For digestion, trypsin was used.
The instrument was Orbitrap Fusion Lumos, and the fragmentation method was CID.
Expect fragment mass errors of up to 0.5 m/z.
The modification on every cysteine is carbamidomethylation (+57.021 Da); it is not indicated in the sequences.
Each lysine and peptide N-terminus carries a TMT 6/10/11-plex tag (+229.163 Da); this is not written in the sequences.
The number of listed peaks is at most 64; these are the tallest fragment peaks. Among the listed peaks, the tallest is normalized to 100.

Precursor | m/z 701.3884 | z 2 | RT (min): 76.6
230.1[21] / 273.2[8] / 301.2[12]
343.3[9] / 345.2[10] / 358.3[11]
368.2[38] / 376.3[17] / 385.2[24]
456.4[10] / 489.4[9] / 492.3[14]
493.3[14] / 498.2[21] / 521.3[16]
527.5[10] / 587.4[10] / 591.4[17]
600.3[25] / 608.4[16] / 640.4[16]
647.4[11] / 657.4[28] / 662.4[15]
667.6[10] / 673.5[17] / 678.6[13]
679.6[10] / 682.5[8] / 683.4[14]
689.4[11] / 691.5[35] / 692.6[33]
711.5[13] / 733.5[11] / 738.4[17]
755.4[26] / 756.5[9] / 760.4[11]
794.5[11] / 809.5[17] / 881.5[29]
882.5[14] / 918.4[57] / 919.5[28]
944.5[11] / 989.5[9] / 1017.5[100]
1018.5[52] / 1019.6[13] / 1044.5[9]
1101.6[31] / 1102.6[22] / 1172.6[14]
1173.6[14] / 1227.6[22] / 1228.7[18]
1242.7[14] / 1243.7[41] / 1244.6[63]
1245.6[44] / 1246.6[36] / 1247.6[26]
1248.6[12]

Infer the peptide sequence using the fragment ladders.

The precursor m/z of 701.3884 at charge 2+ translates to a neutral mass of 1400.762 Da.

Here is the y series, read from the C-terminus and starting from water plus a proton (19.018):
y(n) 385.2: +366.2 = a gap of unknown composition
y(n) 647.4: +262.2 = possibly D + F, or D + M(+15.99), or M + M, or V + Y (order not shown)
y(n) 794.5: +147.1 = F
y(n) 881.5: +87.0 = S
y(n) 1044.5: +163.0 = Y
y(n) 1101.6: +57.1 = G
Gap between the last y ion and the whole peptide (MH+): 300.2 = A with the terminal +229.16

b series read N-terminus first; origin at a proton (1.007):
b1 301.2: +300.2 = A with the terminal +229.16
b2 358.3: +57.1 = G
b3 521.3: +163.0 = Y
b4 608.4: +87.1 = S
b5 755.4: +147.0 = F
b6 918.4: +163.0 = Y
b7 1017.5: +99.1 = V
b9 1227.6: +210.1 = possibly L/I + P (order not shown)
Last b -> MH+ - H2O (whole peptide): 156.2 = R

Combined: AGYSFYV[gap 210.1]R. These steps give only the mass of each gap.

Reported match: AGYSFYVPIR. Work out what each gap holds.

PI weighs 210.137, for the gap of 210.1.
Peptide mass: 1400.766 Da (calculated).

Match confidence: 99%
Fragment matches:
273.2	a1
301.2	b1
358.3	b2
368.2	y3-NH3
385.2	y3
493.3	a3
521.3	b3
608.4	b4
647.4	y5
755.4	b5
756.5	b5 isotope
794.5	y6
881.5	y7
882.5	y7 isotope
918.4	b6
919.5	b6 isotope
989.5	a7
1017.5	b7
1018.5	b7 isotope
1044.5	y8
1101.6	y9
1102.6	y9 isotope
1227.6	b9
1228.7	b9 isotope